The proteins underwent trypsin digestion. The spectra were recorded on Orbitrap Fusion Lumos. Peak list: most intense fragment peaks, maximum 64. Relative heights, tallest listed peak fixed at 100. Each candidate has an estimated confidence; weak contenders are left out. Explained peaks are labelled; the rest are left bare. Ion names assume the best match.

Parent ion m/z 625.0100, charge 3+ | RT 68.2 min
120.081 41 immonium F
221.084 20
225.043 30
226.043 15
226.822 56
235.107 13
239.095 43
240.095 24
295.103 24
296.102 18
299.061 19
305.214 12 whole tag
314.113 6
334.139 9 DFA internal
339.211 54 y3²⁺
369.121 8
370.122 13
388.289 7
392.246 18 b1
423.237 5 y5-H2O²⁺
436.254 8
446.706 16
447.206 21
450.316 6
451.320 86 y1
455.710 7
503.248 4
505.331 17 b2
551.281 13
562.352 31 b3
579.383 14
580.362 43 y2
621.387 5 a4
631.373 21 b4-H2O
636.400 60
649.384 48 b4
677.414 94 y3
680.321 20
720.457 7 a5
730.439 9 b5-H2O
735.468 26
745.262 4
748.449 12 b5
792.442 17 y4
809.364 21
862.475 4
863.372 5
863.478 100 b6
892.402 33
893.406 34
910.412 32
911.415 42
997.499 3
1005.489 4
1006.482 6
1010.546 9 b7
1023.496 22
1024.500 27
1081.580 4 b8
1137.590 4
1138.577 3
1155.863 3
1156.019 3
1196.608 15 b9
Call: (tmtpro)-SIGSVDFADPEK(tmtpro)
Confidence in the match: near certain, 99%
Mods: a TMTpro tag on the N-terminus and a TMTpro tag on K12 | Formula: C71[13C]14H135N15[15N]4O27 | Monoisotopic mass: 1872.0126 Da | Share of listed intensity explained: 47% | Backbone bonds with an ion: 11 of 11 | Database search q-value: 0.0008 | Observed mass: 1872.008 Da | Order taken from the database: none